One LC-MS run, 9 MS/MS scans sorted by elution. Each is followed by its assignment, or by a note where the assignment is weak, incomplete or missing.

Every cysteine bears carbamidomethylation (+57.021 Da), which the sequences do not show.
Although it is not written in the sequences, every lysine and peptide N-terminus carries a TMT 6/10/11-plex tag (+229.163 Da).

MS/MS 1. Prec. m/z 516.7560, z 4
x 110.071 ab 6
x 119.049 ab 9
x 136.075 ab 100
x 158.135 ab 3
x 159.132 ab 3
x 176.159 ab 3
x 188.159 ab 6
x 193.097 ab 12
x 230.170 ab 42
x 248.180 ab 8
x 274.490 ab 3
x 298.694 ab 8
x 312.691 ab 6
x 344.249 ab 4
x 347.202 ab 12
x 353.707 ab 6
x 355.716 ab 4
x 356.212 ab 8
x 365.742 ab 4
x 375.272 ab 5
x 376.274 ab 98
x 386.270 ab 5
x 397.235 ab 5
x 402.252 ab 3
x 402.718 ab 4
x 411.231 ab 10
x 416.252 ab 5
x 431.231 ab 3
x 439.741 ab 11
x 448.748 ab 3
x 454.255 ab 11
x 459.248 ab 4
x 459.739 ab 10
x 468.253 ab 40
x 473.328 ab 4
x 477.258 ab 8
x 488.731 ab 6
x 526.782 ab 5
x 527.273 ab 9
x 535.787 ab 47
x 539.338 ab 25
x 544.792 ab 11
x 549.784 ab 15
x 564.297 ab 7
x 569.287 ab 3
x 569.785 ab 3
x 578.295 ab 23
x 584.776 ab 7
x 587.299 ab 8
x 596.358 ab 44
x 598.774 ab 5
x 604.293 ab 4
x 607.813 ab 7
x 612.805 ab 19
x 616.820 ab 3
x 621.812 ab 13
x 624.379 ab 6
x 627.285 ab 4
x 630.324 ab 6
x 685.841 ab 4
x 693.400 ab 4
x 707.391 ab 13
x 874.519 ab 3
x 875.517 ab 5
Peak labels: 376.274 is y1 +K, 539.338 is y2 +Y, 596.358 is y3 +G, 386.270 is b1 +R, 624.379 is b3 +TH, 312.691 is b3++, 488.731 is b6++ +S[Phospho]QG, 598.774 is b8++ +GY, 627.285 is b9++ +G, 707.391 is y4-NH3, 693.400 is b4-H3PO4, 347.202 is b4-H3PO4++, 411.231 is b5-H3PO4++, 439.741 is b6-H3PO4++, 468.253 is b7-H3PO4++, 549.784 is b8-H3PO4++, 578.295 is b9-H3PO4++, 621.812 is b10-H3PO4++, 685.841 is b11-H3PO4++, 110.071 is Imm-H, 136.075 is Imm-Y, 230.170 is intact tag
Match: RTHS[Phospho]QGGYGSQGYK
How sure: 0.98
Modified residues: phosphorylation on S4 | Bond coverage: 8 of 13 | Protein: Phenylalanine--tRNA ligase alpha subunit (FARSA, Q9Y285) | Residues the ladder does not order: T2-H3, S4-G6, G7-Y8, S10-Q11

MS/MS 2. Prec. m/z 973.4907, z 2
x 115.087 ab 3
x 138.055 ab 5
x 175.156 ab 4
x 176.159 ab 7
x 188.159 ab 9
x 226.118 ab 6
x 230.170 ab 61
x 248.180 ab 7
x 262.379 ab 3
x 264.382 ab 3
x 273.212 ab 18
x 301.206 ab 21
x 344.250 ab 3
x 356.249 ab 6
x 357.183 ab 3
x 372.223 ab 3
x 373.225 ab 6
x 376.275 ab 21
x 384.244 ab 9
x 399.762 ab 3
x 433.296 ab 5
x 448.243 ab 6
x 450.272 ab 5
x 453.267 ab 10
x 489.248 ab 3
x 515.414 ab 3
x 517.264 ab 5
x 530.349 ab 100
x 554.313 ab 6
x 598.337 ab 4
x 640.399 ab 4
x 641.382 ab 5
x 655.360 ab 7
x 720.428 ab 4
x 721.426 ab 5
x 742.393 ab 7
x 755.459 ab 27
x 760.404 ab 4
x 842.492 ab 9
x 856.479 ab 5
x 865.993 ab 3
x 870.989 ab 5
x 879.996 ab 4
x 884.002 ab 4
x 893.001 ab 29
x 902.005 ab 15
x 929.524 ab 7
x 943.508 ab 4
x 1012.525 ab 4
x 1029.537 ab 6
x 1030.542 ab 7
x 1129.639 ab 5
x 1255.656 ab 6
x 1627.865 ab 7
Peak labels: 376.275 is y1 +K, 433.296 is y2 +G, 530.349 is y3 +P, 755.459 is y5 +PQ, 842.492 is y6 +S, 929.524 is y7 +S, 1129.639 is y9 +SI, 301.206 is b1 +A, 448.243 is b2 +M[Oxidation], 640.399 is y4-H2O, 641.382 is y4-NH3, 384.244 is b2-CH4SO, 517.264 is b3-H3PO4, 273.212 is a1, 226.118 is int. PQ, 230.170 is intact tag
Match: AM[Oxidation]S[Phospho]TTSISSPQPGK
How sure: 0.80
Not ruled out: AM[Oxidation]STT[Phospho]SISSPQPGK, 0.10; AM[Oxidation]ST[Phospho]TSISSPQPGK, 0.10
These differ only in where the modification sits.
Protein: Drebrin-like protein (DBNL, Q9UJU6)

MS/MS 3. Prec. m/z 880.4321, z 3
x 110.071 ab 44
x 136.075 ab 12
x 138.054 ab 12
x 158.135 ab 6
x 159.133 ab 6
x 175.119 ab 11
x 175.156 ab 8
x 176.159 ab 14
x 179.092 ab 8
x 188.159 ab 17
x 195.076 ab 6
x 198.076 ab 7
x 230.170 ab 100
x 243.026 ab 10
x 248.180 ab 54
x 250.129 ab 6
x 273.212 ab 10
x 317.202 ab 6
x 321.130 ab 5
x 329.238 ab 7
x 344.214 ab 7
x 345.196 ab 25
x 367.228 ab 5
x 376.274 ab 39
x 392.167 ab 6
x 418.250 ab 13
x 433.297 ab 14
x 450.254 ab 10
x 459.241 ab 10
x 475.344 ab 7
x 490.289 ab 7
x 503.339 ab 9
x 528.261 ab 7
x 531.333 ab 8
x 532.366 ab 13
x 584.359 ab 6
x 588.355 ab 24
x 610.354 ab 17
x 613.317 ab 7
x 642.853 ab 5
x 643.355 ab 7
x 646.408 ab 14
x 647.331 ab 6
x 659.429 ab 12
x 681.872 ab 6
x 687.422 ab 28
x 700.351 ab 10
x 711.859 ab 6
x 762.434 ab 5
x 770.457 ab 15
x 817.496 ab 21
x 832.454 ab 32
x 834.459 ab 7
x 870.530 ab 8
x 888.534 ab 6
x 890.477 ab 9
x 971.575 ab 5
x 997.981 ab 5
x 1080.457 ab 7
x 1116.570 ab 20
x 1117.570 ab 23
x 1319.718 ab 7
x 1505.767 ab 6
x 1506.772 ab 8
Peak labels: 376.274 is y1 +K, 475.344 is y2 +V, 532.366 is y3 +G, 646.408 is y4 +N, 890.477 is y6 +ED, 1116.570 is y8 +PE, 317.202 is b1 +S, 418.250 is b2 +T, 531.333 is b3 +I, 588.355 is b4 +G, 687.422 is b5 +V, 834.459 is b6 +M[Oxidation], 770.457 is b6-CH4SO, 503.339 is a3, 659.429 is a5, 110.071 is Imm-H, 230.170 is intact tag, 1117.570 is y8 isotope
Match: STIGVM[Oxidation]VTAS[Phospho]HNPEEDNGVK
How sure: 0.50
Not ruled out: STIGVM[Oxidation]VT[Phospho]ASHNPEEDNGVK, 0.45
These differ only in where the modification sits.
Protein: Phosphoacetylglucosamine mutase (PGM3, O95394)

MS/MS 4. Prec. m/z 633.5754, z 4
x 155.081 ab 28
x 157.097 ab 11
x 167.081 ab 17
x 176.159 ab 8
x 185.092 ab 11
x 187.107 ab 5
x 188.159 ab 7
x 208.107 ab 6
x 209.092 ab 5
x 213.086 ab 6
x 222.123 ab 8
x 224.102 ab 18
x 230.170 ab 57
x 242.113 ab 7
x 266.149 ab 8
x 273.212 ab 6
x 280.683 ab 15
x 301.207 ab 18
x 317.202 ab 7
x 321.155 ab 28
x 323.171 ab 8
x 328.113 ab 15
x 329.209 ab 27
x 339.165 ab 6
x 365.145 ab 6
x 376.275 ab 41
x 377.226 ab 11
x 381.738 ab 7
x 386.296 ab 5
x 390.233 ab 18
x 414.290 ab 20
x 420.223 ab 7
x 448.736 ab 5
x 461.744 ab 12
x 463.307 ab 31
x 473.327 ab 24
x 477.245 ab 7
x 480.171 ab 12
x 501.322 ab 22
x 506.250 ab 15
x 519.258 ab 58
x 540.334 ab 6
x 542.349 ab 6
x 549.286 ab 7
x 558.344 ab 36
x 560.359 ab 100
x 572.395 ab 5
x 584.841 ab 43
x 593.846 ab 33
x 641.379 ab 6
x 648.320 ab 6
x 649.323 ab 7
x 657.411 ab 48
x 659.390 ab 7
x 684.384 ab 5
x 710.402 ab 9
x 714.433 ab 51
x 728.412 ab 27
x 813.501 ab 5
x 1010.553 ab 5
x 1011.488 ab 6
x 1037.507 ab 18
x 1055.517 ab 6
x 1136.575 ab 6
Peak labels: 376.275 is y1 +K, 463.307 is y2 +S, 560.359 is y3 +P, 280.683 is y3++, 657.411 is y4 +P, 329.209 is y4++, 714.433 is y5 +G, 813.501 is y6 +V, 301.207 is b1 +A, 414.290 is b2 +L, 501.322 is b3 +S, 558.344 is b4 +G, 659.390 is b5 +T, 542.349 is y3-H2O, 540.334 is b4-H2O, 641.379 is b5-H2O, 728.412 is b6-H3PO4, 1055.517 is b9-H3PO4, 273.212 is a1, 386.296 is a2, 473.327 is a3, 155.081 is int. PG, 157.097 is int. VG, 167.081 is int. PS-H2O, 185.092 is int. PS, 187.107 is int. SV, 213.086 is int. PD, 224.102 is int. GPS-H2O, 242.113 is int. GPS, 328.113 is int. PDD, 339.165 is int. PGPS, 230.170 is intact tag
Match: ALSGTS[Phospho]PDDVQPGPSVGPPSK
How sure: 0.98
Modified residues: phosphorylation on S6 | Bond coverage: 11 of 20 | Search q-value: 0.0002 | Protein: Nitric oxide synthase-interacting protein (NOSIP, Q9Y314) | Residues the ladder does not order: S6-S15

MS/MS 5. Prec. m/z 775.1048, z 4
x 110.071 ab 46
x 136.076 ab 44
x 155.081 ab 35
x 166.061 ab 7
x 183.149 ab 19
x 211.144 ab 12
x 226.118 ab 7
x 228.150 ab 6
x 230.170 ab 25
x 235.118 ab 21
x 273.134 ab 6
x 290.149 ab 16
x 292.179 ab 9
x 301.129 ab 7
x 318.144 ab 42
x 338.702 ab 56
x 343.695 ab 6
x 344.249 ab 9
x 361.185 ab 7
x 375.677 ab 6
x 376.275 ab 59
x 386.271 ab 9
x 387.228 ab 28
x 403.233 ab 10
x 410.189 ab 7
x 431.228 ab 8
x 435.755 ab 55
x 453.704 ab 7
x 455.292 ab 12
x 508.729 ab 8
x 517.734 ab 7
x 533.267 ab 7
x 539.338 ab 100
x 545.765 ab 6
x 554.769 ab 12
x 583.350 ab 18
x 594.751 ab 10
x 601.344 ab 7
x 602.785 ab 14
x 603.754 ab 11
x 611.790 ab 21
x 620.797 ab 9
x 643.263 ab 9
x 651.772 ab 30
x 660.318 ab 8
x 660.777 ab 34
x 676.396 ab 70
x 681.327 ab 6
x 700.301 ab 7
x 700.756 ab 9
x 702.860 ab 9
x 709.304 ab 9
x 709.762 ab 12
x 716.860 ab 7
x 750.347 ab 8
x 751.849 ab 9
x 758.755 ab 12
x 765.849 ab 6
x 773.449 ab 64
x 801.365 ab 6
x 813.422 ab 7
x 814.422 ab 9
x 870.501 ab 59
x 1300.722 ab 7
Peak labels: 376.275 is y1 +K, 539.338 is y2 +Y, 676.396 is y3 +H, 338.702 is y3++, 453.704 is b6++, 110.071 is Imm-H, 136.076 is Imm-Y, 230.170 is intact tag
Match: SIS[Phospho]DGHSWHVPDSPSCPEHHYK
How sure: 0.20
Not ruled out: S[Phospho]ISDGHSWHVPDSPSCPEHHYK, 0.20; SISDGHS[Phospho]WHVPDSPSCPEHHYK, 0.10; SISDGHSWHVPDS[Phospho]PSCPEHHYK, 0.05
These differ only in where the modification sits.

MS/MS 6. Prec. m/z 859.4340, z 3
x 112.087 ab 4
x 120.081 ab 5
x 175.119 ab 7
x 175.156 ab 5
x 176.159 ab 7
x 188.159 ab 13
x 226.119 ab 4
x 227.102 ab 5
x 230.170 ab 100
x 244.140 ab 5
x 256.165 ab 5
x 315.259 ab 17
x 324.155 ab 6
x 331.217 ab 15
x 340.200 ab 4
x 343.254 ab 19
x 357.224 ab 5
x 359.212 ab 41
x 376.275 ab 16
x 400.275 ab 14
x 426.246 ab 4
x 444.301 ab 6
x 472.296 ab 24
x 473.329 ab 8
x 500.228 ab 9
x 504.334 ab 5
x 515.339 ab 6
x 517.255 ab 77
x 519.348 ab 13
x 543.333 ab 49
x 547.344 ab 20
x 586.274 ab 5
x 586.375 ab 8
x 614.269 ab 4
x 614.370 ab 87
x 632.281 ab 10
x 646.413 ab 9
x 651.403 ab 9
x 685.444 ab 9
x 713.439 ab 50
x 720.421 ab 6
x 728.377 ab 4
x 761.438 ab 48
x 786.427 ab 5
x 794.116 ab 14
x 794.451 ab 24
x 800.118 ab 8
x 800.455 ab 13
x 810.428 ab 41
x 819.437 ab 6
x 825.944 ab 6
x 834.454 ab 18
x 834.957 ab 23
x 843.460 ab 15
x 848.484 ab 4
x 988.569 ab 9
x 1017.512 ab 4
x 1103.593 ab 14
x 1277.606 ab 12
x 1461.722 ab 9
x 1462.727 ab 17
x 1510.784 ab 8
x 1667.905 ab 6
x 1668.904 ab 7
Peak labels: 376.275 is y1 +K, 504.334 is y2 +Q, 651.403 is y3 +F, 359.212 is b1 +E, 472.296 is b2 +L, 543.333 is b3 +A, 614.370 is b4 +A, 713.439 is b5 +V, 720.421 is y4-H3PO4, 848.484 is y5-H3PO4, 331.217 is a1, 444.301 is a2, 515.339 is a3, 586.375 is a4, 685.444 is a5, 256.165 is int. LAA, 324.155 is int. PPE, 112.087 is Imm-R-NH3, 120.081 is Imm-F, 230.170 is intact tag
Match: ELAAVPPELTGS[Phospho]RQS[Phospho]FQK
How sure: 0.65
Not ruled out: ELAAVPPELT[Phospho]GSRQS[Phospho]FQK, 0.30
These differ only in where the modification sits.

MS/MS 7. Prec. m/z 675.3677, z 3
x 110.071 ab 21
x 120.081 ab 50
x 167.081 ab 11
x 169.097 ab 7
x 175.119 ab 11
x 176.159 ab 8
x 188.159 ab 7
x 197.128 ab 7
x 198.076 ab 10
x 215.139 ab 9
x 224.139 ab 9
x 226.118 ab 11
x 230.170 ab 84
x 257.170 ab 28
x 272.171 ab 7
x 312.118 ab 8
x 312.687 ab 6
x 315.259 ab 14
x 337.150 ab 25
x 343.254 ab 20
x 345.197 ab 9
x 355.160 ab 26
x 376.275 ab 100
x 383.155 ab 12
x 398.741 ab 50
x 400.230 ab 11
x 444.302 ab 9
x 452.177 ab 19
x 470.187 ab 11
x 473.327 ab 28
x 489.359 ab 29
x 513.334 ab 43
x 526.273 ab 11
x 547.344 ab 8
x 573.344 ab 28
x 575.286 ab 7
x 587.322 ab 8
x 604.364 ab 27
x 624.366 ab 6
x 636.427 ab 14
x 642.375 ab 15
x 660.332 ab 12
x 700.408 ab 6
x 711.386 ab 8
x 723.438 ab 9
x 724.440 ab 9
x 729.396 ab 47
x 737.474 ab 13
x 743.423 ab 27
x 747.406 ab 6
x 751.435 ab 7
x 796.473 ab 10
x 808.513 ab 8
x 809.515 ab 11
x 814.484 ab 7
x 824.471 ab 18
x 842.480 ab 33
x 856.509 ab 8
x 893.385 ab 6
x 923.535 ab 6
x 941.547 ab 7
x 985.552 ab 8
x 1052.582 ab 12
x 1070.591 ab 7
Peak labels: 376.275 is y1 +K, 513.334 is y2 +H, 257.170 is y2++, 642.375 is y3 +E, 743.423 is y4 +T, 856.509 is y5 +I, 985.552 is y6 +E, 343.254 is b1 +I, 444.302 is b2 +T, 573.344 is b3 +E, 624.366 is y3-H2O, 312.687 is y3-H2O++, 729.396 is b5-H3PO4, 842.480 is b6-H3PO4, 941.547 is b7-H3PO4, 1070.591 is b8-H3PO4, 315.259 is a1, 110.071 is Imm-H, 230.170 is intact tag
Match: ITESS[Phospho]LVEITEHK
How sure: 0.60
Not ruled out: ITES[Phospho]SLVEITEHK, 0.30
These differ only in where the modification sits.
Protein: Protein SCAF11 (SCAF11, Q99590)

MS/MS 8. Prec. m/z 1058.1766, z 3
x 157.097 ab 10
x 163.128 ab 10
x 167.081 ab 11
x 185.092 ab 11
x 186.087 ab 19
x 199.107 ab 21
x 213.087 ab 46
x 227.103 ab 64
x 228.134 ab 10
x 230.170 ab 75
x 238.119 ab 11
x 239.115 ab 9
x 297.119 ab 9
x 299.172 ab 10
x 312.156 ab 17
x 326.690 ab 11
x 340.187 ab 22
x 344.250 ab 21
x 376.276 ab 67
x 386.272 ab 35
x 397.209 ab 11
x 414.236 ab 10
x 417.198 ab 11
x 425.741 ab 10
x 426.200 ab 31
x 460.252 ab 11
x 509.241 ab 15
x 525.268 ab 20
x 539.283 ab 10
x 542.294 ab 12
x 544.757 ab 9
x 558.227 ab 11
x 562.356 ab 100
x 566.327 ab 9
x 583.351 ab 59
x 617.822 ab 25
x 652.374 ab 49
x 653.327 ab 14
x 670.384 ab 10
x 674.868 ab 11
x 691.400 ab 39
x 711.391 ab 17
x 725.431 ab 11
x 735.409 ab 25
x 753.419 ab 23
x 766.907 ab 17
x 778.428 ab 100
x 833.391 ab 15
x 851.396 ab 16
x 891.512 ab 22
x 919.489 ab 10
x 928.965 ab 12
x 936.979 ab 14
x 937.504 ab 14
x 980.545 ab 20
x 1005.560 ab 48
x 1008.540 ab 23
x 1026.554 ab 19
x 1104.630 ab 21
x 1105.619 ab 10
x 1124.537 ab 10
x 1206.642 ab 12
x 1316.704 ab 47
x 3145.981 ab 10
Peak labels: 376.276 is y1 +K, 562.356 is y2 +W, 691.400 is y3 +E, 778.428 is y4 +S, 891.512 is y5 +I, 1005.560 is y6 +N, 1104.630 is y7 +V, 1316.704 is y9 +PD, 386.272 is b1 +R, 583.351 is b3-H3PO4, 670.384 is b4-H3PO4, 851.396 is b5-H3PO4, 426.200 is b5-H3PO4++, 558.227 is b7-H2O++, 653.327 is a3, 157.097 is int. PS-CO, 167.081 is int. PS-H2O, 185.092 is int. PS, 186.087 is int. GQ, 199.107 is int. PE-CO, 213.087 is int. PD, 227.103 is int. PE, 228.134 is int. NI, 299.172 is int. LGQ, 312.156 is int. PDV, 340.187 is int. PEL, 397.209 is int. PELG, 414.236 is int. VNIS, 525.268 is int. PELGQ, 539.283 is int. PDVNI, 230.170 is intact tag
Match: RQS[Phospho]ST[Phospho]PSAPELGQQPDVNISEWK
How sure: 0.60
Not ruled out: RQSS[Phospho]T[Phospho]PSAPELGQQPDVNISEWK, 0.35
These differ only in where the modification sits.
Protein: Phosphorylase b kinase regulatory subunit beta (PHKB, Q93100)

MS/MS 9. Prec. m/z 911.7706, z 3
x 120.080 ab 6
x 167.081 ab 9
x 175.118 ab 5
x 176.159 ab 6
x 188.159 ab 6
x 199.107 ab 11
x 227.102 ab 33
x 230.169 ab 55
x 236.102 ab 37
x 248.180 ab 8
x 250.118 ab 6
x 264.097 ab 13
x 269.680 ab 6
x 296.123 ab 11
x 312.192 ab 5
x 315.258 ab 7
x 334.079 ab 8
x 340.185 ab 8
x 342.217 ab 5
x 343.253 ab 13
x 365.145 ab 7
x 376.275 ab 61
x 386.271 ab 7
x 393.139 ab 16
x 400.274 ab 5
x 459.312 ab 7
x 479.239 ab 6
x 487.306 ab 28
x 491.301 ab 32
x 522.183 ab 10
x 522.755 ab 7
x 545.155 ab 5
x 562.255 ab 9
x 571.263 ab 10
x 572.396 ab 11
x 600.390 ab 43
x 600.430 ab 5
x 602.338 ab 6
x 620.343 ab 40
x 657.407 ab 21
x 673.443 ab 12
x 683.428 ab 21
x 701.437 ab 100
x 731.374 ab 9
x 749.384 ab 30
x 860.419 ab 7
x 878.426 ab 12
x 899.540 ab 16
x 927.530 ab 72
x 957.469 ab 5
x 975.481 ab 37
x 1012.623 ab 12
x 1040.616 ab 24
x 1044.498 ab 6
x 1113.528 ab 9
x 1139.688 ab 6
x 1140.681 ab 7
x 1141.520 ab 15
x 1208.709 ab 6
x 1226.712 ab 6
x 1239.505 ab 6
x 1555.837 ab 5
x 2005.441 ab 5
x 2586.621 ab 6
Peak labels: 376.275 is y1 +K, 491.301 is y2 +D, 620.343 is y3 +E, 749.384 is y4 +E, 878.426 is y5 +E, 975.481 is y6 +P, 343.253 is b1 +L, 400.274 is b2 +G, 487.306 is b3 +S, 600.390 is b4 +L, 701.437 is b5 +T, 927.530 is b7 +PE, 1040.616 is b8 +I, 1139.688 is b9 +V, 1226.712 is b10 +S, 602.338 is y3-H2O, 731.374 is y4-H2O, 860.419 is y5-H2O, 957.469 is y6-H2O, 479.239 is y6-H2O++, 1044.498 is y7-H3PO4, 522.755 is y7-H3PO4++, 683.428 is b5-H2O, 1208.709 is b10-H2O, 315.258 is a1, 459.312 is a3, 572.396 is a4, 673.443 is a5, 899.540 is a7, 1012.623 is a8, 199.107 is int. TP, 227.102 is int. PE, 312.192 is int. LTP, 340.185 is int. PEI, 230.169 is intact tag
Match: LGSLTPEIVST[Phospho]PSS[Phospho]PEEEDK
How sure: 0.50
Not ruled out: LGSLTPEIVSTPS[Phospho]S[Phospho]PEEEDK, 0.45
These differ only in where the modification sits.
Protein: UBX domain-containing protein 2B (UBXN2B, Q14CS0)

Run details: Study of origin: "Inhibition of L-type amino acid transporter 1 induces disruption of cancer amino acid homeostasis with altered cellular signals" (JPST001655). Species sampled: Homo sapiens. Cleavage enzyme: trypsin. Instrument | Q Exactive.